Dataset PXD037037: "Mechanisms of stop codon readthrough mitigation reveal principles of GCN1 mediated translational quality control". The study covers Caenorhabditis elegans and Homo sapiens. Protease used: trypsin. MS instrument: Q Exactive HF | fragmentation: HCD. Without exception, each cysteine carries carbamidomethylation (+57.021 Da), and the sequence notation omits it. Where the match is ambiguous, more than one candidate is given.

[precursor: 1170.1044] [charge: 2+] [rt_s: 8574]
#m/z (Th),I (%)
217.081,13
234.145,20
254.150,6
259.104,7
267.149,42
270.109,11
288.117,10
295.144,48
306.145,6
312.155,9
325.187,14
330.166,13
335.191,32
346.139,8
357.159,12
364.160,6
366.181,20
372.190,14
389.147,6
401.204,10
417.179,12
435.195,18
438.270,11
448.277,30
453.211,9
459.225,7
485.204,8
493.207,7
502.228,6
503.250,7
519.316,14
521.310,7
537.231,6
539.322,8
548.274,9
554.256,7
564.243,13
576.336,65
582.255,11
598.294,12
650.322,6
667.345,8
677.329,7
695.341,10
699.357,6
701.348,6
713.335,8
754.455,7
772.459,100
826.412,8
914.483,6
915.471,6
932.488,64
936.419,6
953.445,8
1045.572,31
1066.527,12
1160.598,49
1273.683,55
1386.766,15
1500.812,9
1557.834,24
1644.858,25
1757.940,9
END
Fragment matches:
| m/z | ion |
|---|---|
| 234.15 | y2 |
| 335.19 | y3 |
| 448.28 | y4 |
| 519.32 | y5 |
| 576.34 | y6 |
| 772.46 | y8 |
| 932.49 | y9 |
| 1045.57 | y10 |
| 1160.60 | y11 |
| 1273.68 | y12 |
| 1386.77 | y13 |
| 1500.81 | y14 |
| 1557.83 | y15 |
| 1644.86 | y16 |
| 1757.94 | y17 |
| 295.14 | b2 |
| 366.18 | b3 |
| 453.21 | b4 |
| 582.26 | b5 |
| 695.34 | b6 |
| 953.45 | b9 |
| 1066.53 | b10 |
| 914.48 | y9-H2O |
| 564.24 | b5-H2O |
| 677.33 | b6-H2O |
| 936.42 | b9-NH3 |
| 267.15 | a2 |
| 667.35 | a6 |
| 217.08 | internal-SE |
| 254.15 | internal-PVG |
| 259.10 | internal-SGN |
| 270.11 | internal-ASE-H2O |
| 288.12 | internal-ASE |
| 306.15 | internal-FAS |
| 312.16 | internal-SEL-H2O |
| 325.19 | internal-PVGA |
| 330.17 | internal-SEL |
| 357.16 | internal-CPV |
| 372.19 | internal-LSGN |
| 389.15 | internal-DIC |
| 401.20 | internal-ASEL |
| 438.27 | internal-PVGAL |
| 539.32 | internal-PVGALT |
Candidate: FFASELSGNIIDICPVGALTSK
Assignment confidence: 99%
Alternatives: none
Matched intensity: 84%
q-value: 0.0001
Measured neutral mass: 2338.194 Da
Order not fixed by the main ion series: P15-V16, S21-K22